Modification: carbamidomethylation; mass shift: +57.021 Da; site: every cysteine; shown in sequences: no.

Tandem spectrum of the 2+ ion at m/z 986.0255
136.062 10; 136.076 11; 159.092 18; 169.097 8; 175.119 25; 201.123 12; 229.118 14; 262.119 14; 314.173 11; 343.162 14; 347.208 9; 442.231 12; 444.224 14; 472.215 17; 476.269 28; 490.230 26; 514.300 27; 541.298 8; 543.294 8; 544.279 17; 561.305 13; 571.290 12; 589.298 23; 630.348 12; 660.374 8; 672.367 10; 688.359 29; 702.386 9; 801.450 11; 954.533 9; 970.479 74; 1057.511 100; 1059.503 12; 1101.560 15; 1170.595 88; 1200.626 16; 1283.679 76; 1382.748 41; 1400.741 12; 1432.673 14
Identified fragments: y10 1057.511 | y11 1170.595 | y9 970.479 | y13 1382.748 | y4 476.269 | b5 490.230 | y1 175.119 | b6 589.298 | b5-18 472.215 | int. LD 229.118 | int. GGLD 343.162 | b3 262.119 | a6 561.305 | b6-18 571.290 | int. IS 201.123 | b8 801.450 | int. DVV 314.173 | int. AP 169.097
Leading candidate: FGGLDVVIISPNAPDAMVR, probability 99%
Modified residues: none; Calculated monoisotopic mass: 1970.0295 Da; Share of listed intensity explained: 60%; Cleavages seen: 8 of 18; From protein: Adenosine kinase (adoK, Q0RFH7); Protein positions: 143-161; Protein's organism: Frankia alni; Precursor neutral mass: 1970.036 Da

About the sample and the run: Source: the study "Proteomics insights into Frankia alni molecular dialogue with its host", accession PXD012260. Organism(s): Frankia alni ACN14a. The digest was prepared with trypsin. The measurements were made on Q Exactive.